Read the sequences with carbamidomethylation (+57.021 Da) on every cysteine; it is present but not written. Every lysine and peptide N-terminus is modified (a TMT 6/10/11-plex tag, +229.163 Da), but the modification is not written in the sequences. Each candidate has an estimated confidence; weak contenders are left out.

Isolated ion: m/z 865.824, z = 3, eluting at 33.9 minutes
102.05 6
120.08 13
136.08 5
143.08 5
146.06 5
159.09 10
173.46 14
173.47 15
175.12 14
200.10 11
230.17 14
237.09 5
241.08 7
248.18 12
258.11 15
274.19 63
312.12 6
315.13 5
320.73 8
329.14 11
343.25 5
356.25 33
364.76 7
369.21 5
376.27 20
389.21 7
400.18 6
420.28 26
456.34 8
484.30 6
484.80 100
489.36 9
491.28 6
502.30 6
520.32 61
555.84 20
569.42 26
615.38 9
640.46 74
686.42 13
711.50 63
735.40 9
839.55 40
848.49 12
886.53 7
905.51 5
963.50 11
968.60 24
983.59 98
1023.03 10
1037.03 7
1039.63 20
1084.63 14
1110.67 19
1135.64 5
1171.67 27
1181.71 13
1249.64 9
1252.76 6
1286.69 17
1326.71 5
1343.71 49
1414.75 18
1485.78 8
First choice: LILAAQEAAAAGDSTPSLAIIDVR (prob. 99%)
Chemical formula: C111[13C]4H196N29[15N]O37; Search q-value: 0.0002; Source protein: Phosphoprotein phosphatase-like protein (CTHT_0035490, G0S6T1); Residues: 18-41; Residues the ladder does not order: S17-L18
Peak annotations: 175.12 (y1) | 274.19 (y2) | 389.21 (y3) | 502.30 (y4) | 615.38 (y5) | 686.42 (y6) | 886.53 (y8) | 983.59 (y9) | 1084.63 (y10) | 1171.67 (y11) | 1286.69 (y12) | 1343.71 (y13) | 1414.75 (y14) | 1485.78 (y15) | 343.25 (b1) | 456.34 (b2) | 569.42 (b3) | 640.46 (b4) | 711.50 (b5) | 839.55 (b6) | 968.60 (b7) | 1039.63 (b8) | 1110.67 (b9) | 1181.71 (b10) | 143.08 (internal-AA) | 200.10 (internal-AQ) | 258.11 (internal-QE) | 315.13 (internal-AAGD) | 329.14 (internal-AQE) | 369.21 (internal-PSLA) | 400.18 (internal-AAQE) | 102.05 (E immonium) | 230.17 (whole tag)

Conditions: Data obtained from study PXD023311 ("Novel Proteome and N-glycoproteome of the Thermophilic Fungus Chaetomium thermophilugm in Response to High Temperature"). This sample is of Thermochaetoides thermophila origin. Proteolysis: trypsin. Fragmentation by HCD; spectra measured on Q Exactive Plus.